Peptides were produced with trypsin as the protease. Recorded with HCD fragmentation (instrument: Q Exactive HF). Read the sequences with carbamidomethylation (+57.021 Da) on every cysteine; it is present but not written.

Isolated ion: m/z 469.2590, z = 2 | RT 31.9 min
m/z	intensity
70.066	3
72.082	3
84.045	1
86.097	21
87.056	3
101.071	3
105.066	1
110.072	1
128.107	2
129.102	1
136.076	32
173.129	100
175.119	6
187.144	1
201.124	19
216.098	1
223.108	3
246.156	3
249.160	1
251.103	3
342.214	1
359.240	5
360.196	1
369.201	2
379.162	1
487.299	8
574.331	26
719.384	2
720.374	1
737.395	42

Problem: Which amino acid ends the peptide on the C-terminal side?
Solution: Arginine [R].

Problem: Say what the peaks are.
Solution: 84.05 is immonium Q-NH3; 86.10 is immonium L/I; 101.07 is immonium Q; 136.08 is immonium Y; 173.13 is a2; 175.12 is y1; 201.12 is b2; 216.10 is internal SQ; 223.11 is internal YS-CO; 246.16 is y2; 251.10 is internal YS; 342.21 is y3-NH3; 359.24 is y3; 360.20 is y6-H2O^2; 369.20 is y6^2; 379.16 is internal YSQ; 487.30 is y4; 574.33 is y5; 719.38 is y6-H2O; 720.37 is y6-NH3; 737.40 is y6

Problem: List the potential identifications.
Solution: SIYSQLAR
Match probability: 99%
Other candidates: none found

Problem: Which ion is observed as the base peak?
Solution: It is a2 at m/z 173.129: the first 2 residues (SI), charge 1+, minus CO.

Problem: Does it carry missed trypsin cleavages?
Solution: Missed cleavages: none.